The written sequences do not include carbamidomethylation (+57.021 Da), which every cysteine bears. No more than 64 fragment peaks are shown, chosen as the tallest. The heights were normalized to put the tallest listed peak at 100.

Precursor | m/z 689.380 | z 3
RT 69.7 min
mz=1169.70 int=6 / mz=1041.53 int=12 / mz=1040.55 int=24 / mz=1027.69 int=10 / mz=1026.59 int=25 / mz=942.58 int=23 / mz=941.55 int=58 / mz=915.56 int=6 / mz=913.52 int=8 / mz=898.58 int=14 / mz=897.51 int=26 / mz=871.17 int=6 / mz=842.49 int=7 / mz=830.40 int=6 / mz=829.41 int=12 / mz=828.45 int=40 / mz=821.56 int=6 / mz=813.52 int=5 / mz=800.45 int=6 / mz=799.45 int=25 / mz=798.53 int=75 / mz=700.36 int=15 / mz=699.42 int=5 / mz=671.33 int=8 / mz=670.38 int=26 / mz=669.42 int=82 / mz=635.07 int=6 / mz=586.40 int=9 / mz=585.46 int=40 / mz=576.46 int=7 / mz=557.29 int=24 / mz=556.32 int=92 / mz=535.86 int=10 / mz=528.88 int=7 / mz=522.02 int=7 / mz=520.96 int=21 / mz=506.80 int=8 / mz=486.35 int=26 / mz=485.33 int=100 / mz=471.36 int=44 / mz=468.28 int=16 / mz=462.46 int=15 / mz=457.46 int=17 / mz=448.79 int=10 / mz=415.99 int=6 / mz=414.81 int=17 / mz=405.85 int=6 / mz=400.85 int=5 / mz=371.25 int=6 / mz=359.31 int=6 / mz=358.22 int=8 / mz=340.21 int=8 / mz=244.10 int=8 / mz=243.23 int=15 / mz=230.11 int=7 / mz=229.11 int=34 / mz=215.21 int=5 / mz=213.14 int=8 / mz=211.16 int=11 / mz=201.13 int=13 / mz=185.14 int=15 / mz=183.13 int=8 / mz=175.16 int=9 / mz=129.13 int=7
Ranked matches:
* VTRVEDQLVEVEIAPNVR, very strong, 99%
Explained intensity: 81% | Backbone bonds with an ion: 12 of 17 | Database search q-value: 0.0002 | Measured neutral mass: 2065.118 Da | Residues whose order the peaks leave open: V1-T2, R3-V4, E5-D6, P15-V17
Peak identities: 485.33 -> y4, 556.32 -> y5, 669.42 -> y6, 798.53 -> y7, 941.55 -> b8, 471.36 -> b8++, 828.45 -> b7, 585.46 -> b10++ or b5, 229.11 -> b4++, 486.35 -> y4 M+1, 897.51 -> y8, 670.38 -> y6 M+1, 799.45 -> y7 M+1, 1026.59 -> y9, 557.29 -> y5 M+1, 1040.55 -> b9, 942.58 -> b8 M+1, 520.96 -> b9++, 414.81 -> b7++, 468.28 -> y4-NH3, 700.36 -> b6, 243.23 -> y4++, 898.58 -> y8 M+1, 201.13 -> b2, 829.41 -> b7 M+1, 1041.53 -> b9 M+1, 1027.69 -> y9 M+1, 175.16 -> y1, 183.13 -> b2-H2O, 913.52 -> a8, 340.21 -> b3-NH3, 576.46 -> b10-H2O++, 1169.70 -> b10, 635.07 -> b11++, 371.25 -> y3-NH3, 699.42 -> b12++

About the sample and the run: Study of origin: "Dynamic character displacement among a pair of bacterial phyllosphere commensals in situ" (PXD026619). The study covers Rhizobium sp. Leaf68 and Sphingomonas sp. Leaf257. Cleavage enzyme: trypsin. Run on Orbitrap Fusion, fragmented with HCD. Low-resolution MS/MS; allow 0.5 m/z on fragment masses.